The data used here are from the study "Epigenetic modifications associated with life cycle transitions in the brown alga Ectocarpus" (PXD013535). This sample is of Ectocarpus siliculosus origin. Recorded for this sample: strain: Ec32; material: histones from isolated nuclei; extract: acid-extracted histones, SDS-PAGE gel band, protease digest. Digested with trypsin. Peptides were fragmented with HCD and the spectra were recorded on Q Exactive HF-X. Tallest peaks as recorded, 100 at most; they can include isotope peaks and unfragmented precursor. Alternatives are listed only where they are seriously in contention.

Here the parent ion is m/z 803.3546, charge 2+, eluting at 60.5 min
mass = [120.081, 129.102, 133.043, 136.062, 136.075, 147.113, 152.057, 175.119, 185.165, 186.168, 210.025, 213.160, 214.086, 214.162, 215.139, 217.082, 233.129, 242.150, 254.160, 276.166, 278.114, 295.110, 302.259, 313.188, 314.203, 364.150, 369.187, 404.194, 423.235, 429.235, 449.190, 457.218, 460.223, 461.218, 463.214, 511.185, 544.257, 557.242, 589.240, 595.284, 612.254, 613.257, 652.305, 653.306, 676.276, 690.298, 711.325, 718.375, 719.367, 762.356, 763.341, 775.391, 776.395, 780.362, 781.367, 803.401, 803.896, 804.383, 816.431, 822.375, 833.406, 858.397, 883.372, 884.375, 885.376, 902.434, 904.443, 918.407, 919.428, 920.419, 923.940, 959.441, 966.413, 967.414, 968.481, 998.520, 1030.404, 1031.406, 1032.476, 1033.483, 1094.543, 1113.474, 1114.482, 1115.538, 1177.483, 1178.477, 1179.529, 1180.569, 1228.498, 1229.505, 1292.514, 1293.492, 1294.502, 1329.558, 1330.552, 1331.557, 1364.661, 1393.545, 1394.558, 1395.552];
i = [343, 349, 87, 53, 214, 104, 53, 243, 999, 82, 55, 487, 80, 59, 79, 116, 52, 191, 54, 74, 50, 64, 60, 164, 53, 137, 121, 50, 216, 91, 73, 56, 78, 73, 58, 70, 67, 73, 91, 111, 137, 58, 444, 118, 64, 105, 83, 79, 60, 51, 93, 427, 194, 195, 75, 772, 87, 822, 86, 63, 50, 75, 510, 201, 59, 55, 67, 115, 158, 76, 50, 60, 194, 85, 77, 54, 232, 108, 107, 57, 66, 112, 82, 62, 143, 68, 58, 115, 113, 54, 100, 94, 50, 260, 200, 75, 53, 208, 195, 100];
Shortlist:
- VITDFM[Oxidation]CQGGDFTR: 99%
Formula: C68H104N18O23S2
Error: -1.0 ppm
Explained intensity: 53%
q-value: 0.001
Source protein: Peptidyl-prolyl cis-trans isomerase (Esi_0014_0052, D8LET8)
Protein positions: 63-76
Ion assignments:
185.165 → a2
883.372 → y8
213.160 → b2
652.305 → y6
120.081 → imm. F
1329.558 → y12-CH4SO
175.119 → y1
1030.404 → y9
423.235 → y3
1393.545 → y12
884.375 → y8 M+1
1330.552 → y12-CH4SO M+1
1394.558 → y12 M+1
780.362 → y7
966.413 → y9-CH4SO
1177.483 → y10
364.150 → int. TDF
653.306 → y6 M+1
217.082 → int. TD
1228.498 → y11-CH4SO
1113.474 → y10-CH4SO
595.284 → y5
1031.406 → y9 M+1
1395.552 → y12 M+2
1292.514 → y11
763.341 → y7-NH3
429.235 → b4
589.240 → y10^2+
967.414 → y9-CH4SO M+1
1114.482 → y10-CH4SO M+1
186.168 → a2 M+1
215.139 → int. IT
781.367 → y7 M+1
1331.557 → y12-CH4SO M+2
276.166 → y2
557.242 → y10-CH4SO^2+
511.185 → int. TDFM[Oxidation]
1178.477 → y10 M+1
295.110 → int. FM[Oxidation]
885.376 → y8 M+2
214.162 → b2 M+1
1229.505 → y11-CH4SO M+1
314.203 → b3
762.356 → y7-H2O